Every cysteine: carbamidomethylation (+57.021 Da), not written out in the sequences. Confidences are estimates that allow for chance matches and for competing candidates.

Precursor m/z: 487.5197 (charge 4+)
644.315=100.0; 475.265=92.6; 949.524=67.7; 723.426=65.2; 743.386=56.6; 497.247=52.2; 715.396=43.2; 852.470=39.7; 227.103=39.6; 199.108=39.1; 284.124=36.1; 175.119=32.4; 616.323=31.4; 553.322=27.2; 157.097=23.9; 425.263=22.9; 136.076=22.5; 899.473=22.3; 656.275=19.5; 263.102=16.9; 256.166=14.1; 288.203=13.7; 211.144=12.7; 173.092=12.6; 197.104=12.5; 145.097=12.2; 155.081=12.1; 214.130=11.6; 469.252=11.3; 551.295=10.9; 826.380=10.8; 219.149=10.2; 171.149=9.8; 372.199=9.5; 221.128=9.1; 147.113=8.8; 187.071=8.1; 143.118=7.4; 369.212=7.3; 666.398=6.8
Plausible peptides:
1. GRPGEFVVGVPEGLQHLR | 99%
Mods: none
Precursor error: +0.5 ppm
Intensity explained: 81%
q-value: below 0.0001
Precursor neutral mass: 1946.050 Da
Order not fixed by the main ion series: G1-R2, P3-E5
Identified fragments:
644.315=100.0 b6; 475.265=92.6 y8^2; 949.524=67.7 y8; 723.426=65.2 y6; 743.386=56.6 b7; 497.247=52.2 b5; 715.396=43.2 n/a; 852.470=39.7 y7; 227.103=39.6 internal-PE; 199.108=39.1 internal-PE-28; 284.124=36.1 internal-PGE; 175.119=32.4 y1; 616.323=31.4 a6; 553.322=27.2 y4; 157.097=23.9 internal-VG; 425.263=22.9 y3; 136.076=22.5 n/a; 899.473=22.3 b9; 656.275=19.5 n/a; 263.102=16.9 n/a; 256.166=14.1 internal-VVG; 288.203=13.7 y2; 211.144=12.7 n/a; 173.092=12.6 n/a; 197.104=12.5 b2-17; 145.097=12.2 n/a; 155.081=12.1 internal-PG; 214.130=11.6 b2; 469.252=11.3 a5; 551.295=10.9 n/a; 826.380=10.8 n/a; 219.149=10.2 n/a; 171.149=9.8 n/a; 372.199=9.5 b7^2; 221.128=9.1 n/a; 147.113=8.8 n/a; 187.071=8.1 internal-GE; 143.118=7.4 n/a; 369.212=7.3 y10^3; 666.398=6.8 y5

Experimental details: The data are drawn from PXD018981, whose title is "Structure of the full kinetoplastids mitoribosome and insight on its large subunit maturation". Species listed for the study: Leishmania tarentolae and Trypanosoma cruzi cruzi. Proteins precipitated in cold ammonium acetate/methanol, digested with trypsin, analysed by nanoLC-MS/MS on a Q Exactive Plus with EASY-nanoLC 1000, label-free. The sample was digested using trypsin. Method used for fragmentation: HCD.